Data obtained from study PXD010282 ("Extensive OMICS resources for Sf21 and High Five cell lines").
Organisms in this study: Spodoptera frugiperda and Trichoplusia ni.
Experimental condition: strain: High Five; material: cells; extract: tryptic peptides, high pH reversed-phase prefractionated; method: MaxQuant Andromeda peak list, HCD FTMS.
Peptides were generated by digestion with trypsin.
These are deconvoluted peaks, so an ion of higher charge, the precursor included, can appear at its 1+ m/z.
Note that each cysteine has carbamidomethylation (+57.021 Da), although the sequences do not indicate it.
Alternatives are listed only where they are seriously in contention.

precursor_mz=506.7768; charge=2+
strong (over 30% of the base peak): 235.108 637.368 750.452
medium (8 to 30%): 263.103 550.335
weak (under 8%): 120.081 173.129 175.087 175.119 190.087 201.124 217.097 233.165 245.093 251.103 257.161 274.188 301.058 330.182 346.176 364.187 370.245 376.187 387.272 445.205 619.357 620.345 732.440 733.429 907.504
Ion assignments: y1 = 175.12; y2 = 274.19; y3 = 387.27; y4 = 550.34; y5 = 637.37; y6 = 750.45; b2 = 263.10; b3 = 376.19; y2-NH3 = 257.16; y3-NH3 = 370.25; y5-H2O = 619.36; y5-NH3 = 620.35; y6-H2O = 732.44; y6-NH3 = 733.43; b2-H2O = 245.09; b4-H2O = 445.21; a2 = 235.11; int. IS-CO = 173.13; int. IS = 201.12; int. SY = 251.10; int. ISY-H2O = 346.18; int. ISY = 364.19; immonium F = 120.08
Candidates, best first:
  DFISYLVR 99%
Modified residues: none | Precursor error: +0.1 ppm | Order not shown by the fragments: D1-F2